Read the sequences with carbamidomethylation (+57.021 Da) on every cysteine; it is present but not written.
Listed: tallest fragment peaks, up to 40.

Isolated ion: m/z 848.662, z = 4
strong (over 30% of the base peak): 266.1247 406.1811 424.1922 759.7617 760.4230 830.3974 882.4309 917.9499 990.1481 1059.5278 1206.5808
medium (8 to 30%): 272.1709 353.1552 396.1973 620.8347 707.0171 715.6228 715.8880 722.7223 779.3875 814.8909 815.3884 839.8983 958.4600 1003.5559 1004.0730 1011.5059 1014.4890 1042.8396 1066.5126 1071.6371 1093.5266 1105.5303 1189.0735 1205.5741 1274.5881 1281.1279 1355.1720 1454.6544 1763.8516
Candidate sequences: {"GHASAPYFGKEEPSVAPSSTGKTFQPGSWMPR": 0.90}
Elemental formula: C152H223N41O46S | Theoretical neutral mass: 3390.6092 Da | Matched intensity: 68% | Bond coverage: 13 of 31 | From protein: NADH dehydrogenase [ubiquinone] 1 alpha subcomplex assembly factor 2 (NDUFAF2, Q8N183) | Residues: 131-162 | Stretches of unproven order: G1-H2, P6-F8, G9-E12, P13-V15, P17-K22, P26-M30, P31-R32
Marked peaks:
y2 272.1709
y7 830.3974
y8 958.4600
y9 1105.5303
y10 1206.5808
y16 1763.8516
y16^2 882.4309
y17^2 917.9499
y20^2 1059.5278
y24^2 1281.1279
y27^3 990.1481
y29^3 1042.8396
y30^3 1066.5126
b3 266.1247
b4 353.1552
b5 424.1922
b12 1274.5881
b16^2 814.8909
b22^2 1093.5266
b5-18 406.1811
a5 396.1973
b16^2 M+1 815.3884

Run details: Species listed for the study: Homo sapiens and Mus musculus. The sample was digested using trypsin. The instrument was Q Exactive.